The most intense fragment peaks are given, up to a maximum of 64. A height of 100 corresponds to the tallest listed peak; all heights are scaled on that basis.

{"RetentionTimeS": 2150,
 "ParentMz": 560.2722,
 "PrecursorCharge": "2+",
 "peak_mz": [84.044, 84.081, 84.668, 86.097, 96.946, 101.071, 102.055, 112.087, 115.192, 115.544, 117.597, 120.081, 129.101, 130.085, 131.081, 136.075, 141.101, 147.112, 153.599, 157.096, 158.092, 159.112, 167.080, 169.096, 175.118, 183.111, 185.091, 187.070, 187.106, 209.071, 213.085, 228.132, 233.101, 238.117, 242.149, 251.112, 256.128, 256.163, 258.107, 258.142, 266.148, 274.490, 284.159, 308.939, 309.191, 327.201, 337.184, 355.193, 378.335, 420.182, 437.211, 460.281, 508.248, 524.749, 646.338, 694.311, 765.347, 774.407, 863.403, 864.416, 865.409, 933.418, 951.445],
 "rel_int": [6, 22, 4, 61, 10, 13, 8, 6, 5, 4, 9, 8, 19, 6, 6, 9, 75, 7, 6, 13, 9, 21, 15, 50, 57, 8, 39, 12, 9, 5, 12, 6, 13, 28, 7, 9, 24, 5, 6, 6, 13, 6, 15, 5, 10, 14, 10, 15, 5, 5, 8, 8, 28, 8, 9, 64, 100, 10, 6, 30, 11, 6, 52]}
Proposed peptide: APSVAGEAFDR [99%]
Chemical formula: C48H74N14O17
Monoisotopic mass: 1118.5356 Da
Matched intensity: 70%
Backbone bonds with an ion: 8 of 10
Species: Nitrospira moscoviensis
Residues whose order the peaks leave open: G6-E7, F9-D10
Matched peaks:
- 84.044: E-H2O immonium
- 102.055: E immonium
- 112.087: R-NH3 immonium
- 120.081: F immonium
- 141.101: a2+
- 157.096: int(PS-CO)
- 158.092: y1-NH3+
- 159.112: int(SV-CO)
- 167.080: int(PS-H2O)
- 169.096: b2+
- 175.118: y1+
- 185.091: int(PS)
- 187.070: int(GE)
- 187.106: int(SV)
- 228.132: a3+
- 238.117: b3-H2O+
- 256.128: b3+
- 258.107: int(AGE)
- 258.142: int(SVA)
- 266.148: int(PSV-H2O)
- 284.159: int(PSV)
- 327.201: a4+
- 337.184: b4-H2O+
- 355.193: b4+
- 420.182: y3-NH3+
- 437.211: y3+
- 508.248: y4+
- 524.749: y10++
- 694.311: y6+
- 765.347: y7+
- 864.416: y8+
- 951.445: y9+

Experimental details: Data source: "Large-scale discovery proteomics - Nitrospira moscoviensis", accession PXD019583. Source organism: Nitrospira moscoviensis. The sample: run type: fraction series; strain: M-1; genome: NZ_CP011801.1; material: cells; medium: NOB mineral salts medium with nitrite; setting: membrane bioreactor, steady state; extract: soluble protein fraction, high pH reversed-phase fractionated; fraction: high pH fraction 2. The enzyme used for digestion was trypsin. Acquired on Q Exactive.